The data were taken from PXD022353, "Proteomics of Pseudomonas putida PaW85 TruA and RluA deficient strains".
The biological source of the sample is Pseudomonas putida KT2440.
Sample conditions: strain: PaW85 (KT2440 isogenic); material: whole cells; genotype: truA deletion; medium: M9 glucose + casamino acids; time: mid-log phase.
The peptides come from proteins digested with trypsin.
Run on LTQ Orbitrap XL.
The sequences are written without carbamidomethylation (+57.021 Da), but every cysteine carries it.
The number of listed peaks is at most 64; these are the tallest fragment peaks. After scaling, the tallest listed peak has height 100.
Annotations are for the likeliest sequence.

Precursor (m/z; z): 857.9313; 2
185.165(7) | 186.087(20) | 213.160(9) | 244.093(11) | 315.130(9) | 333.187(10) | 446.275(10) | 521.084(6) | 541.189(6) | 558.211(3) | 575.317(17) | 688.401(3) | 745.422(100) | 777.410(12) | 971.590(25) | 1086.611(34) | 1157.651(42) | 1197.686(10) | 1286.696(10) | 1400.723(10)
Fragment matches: 333.187 = y3, 446.275 = y4, 575.317 = y5, 688.401 = y6, 745.422 = y7, 971.590 = y9, 1086.611 = y10, 1157.651 = y11, 1286.696 = y12, 1400.723 = y13, 186.087 = b2, 315.130 = b3, 558.211 = b5, 541.189 = b5-NH3, 244.093 = internal NE
Best hit: ANENEADLIGLELSAR
How sure: 99%
Lower-ranked matches: none close
Molecular formula: C71H119N21O28 | Precursor error: -3.1 ppm | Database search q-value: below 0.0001 | Precursor neutral mass: 1713.848 Da | Order not fixed by the main ion series: A1-N2, S14-R16